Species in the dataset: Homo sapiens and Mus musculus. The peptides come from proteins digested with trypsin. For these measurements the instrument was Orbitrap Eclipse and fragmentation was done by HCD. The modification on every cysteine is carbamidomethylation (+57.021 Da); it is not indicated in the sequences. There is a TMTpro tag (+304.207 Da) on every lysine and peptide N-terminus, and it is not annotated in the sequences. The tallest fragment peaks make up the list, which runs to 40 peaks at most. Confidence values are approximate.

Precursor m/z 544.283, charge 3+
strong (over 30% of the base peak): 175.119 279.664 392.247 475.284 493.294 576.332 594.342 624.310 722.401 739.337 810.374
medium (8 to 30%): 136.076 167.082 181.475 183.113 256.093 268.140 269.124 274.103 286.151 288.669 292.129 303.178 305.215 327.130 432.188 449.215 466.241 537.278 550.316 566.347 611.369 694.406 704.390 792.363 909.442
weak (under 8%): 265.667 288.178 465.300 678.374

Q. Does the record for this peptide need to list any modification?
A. No reportable modification.

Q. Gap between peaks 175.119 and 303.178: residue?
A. The separation is 128.059, consistent with glutamine (Q) at residue mass 128.059.

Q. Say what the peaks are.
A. y1 +R at 175.119, y2 +Q at 303.178, y3 +Y at 466.241, y4 +A at 537.278, y5 +S at 624.310, y6 +D at 739.337, y7 +A at 810.374, y8 +V at 909.442, b1 +S at 392.247, b2 +T at 493.294, b3 +T at 594.342, b4 +Q at 722.401, y2-NH3 at 286.151, y3-NH3 at 449.215, y7-H2O at 792.363, b2-H2O at 475.284, b3-H2O at 576.332, b4-H2O at 704.390, a2 at 465.300, a3 at 566.347, a4 at 694.406, ADS-H2O internal at 256.093, ADS internal at 274.103, YQ internal at 292.129, immonium Y at 136.076, cleaved tag at 305.215

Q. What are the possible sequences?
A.
  STTQVADSAYQR 99%

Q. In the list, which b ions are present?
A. b1, b2, b3 and b4.

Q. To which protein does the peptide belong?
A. Exocyst complex component 4 (Exoc4, O35382, Mus musculus), residues 315 to 326.

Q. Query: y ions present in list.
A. y1, y2, y3, y4, y5, y6, y7 and y8.

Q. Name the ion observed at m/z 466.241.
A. The ion y3 gives the peak at m/z 466.241; it corresponds to the last 3 residues (YQR), charge 1+.